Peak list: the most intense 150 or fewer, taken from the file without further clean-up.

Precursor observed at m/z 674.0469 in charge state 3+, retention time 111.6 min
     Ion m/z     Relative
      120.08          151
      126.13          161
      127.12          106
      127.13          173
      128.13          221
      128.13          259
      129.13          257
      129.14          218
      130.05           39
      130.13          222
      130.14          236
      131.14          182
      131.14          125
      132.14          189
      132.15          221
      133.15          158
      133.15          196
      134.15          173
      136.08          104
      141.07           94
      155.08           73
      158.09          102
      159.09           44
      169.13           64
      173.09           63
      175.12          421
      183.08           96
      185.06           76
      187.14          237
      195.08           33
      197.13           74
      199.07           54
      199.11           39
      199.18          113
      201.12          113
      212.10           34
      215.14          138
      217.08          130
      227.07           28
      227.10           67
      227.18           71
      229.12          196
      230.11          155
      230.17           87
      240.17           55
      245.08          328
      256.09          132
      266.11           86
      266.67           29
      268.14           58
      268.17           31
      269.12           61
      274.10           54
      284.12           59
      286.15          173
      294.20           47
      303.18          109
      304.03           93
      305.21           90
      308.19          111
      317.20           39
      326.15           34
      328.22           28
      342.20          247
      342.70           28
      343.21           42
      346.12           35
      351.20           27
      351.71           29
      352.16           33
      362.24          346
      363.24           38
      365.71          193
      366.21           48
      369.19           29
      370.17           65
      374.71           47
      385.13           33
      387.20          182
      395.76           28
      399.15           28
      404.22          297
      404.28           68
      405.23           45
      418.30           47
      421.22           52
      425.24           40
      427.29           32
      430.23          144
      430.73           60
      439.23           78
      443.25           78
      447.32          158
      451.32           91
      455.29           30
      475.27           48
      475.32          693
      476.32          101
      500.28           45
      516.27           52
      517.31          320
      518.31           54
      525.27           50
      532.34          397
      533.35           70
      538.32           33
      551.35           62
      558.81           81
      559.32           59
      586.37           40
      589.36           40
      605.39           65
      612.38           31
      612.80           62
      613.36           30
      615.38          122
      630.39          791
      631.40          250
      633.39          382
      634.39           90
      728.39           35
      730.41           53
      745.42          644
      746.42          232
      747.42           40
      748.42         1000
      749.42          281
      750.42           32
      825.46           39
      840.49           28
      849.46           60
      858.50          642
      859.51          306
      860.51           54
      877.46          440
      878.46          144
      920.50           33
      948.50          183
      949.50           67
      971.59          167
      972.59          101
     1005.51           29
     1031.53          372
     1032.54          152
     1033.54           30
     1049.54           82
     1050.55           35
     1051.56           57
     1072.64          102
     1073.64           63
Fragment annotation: y1 = 175.12, y2 = 303.18, y3 = 404.22, y4 = 517.31, y5 = 630.39, y6 = 745.42, y7 = 858.50, y8 = 971.59, y9 = 1072.64, b1 = 362.24, b2 = 475.32, b3 = 532.34, b4 = 633.39, b5 = 748.42, b6 = 877.46, b7 = 948.50, b8 = 1049.54, y1-NH3 = 158.09, y2-NH3 = 286.15, y3-NH3 = 387.20, y4-NH3 = 500.28, y5-H2O = 612.38, y5-NH3 = 613.36, y6-NH3 = 728.39, y7-H2O = 840.49, b4-H2O = 615.38, b5-H2O = 730.41, b8-H2O = 1031.53, a2 = 447.32, a4 = 605.39, a6 = 849.46, a7 = 920.50, internal AT-H2O = 155.08, internal AT = 173.09, internal TI-CO = 187.14, internal TI-H2O = 197.13, internal TD-H2O = 199.07, internal II-CO = 199.18, internal ID-CO = 201.12, internal TQ-H2O = 212.10, internal TI = 215.14, internal TD = 217.08, internal DE-H2O = 227.07, internal II = 227.18, internal ID = 229.12, internal TQ = 230.11, internal DE = 245.08, internal GTD-H2O = 256.09, internal GTD = 274.10, internal TII = 328.22, internal IID = 342.20, internal TDE = 346.12, internal TIID = 443.25, internal IIDI = 455.29, intact tag = 305.21, tag reporter = 126.13, tag reporter = 127.12, tag reporter = 127.13, tag reporter = 128.13, tag reporter = 128.13, tag reporter = 129.13, tag reporter = 129.14, tag reporter = 130.13, tag reporter = 130.14, tag reporter = 131.14, tag reporter = 131.14, tag reporter = 132.14, tag reporter = 132.15, tag reporter = 133.15, tag reporter = 133.15, tag reporter = 134.15, internal IID iso1 = 343.21, b1 iso1 = 363.24, y3 iso1 = 405.23, b2 iso1 = 476.32, y4 iso1 = 518.31, b3 iso1 = 533.35, y5 iso1 = 631.40, b4 iso1 = 634.39, y6 iso1 = 746.42, b5 iso1 = 749.42, b5 iso2 = 750.42, y7 iso1 = 859.51, y7 iso2 = 860.51, b6 iso1 = 878.46, b7 iso1 = 949.50, y8 iso1 = 972.59, b8-H2O iso1 = 1032.54, b8-H2O iso2 = 1033.54, b8 iso1 = 1050.55, y9 iso1 = 1073.64
Hits:
1) (tmtpro)-GIGTDEATIIDIITQR (near certain, 99%)
Molecular formula: C81[13C]7H151N21[15N]2O30; Error: +0.8 ppm; Explained intensity: 82%; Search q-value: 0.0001; Precursor neutral mass: 2019.119 Da; Residues whose order the peaks leave open: none

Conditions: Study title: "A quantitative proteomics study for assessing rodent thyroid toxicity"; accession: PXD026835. Taxonomy: Rattus norvegicus. Sample conditions: strain: Wistar (RjHan:WI), male; material: liver; fraction: 2. The protease here was trypsin. For these measurements the instrument was Q Exactive HF and fragmentation was done by HCD.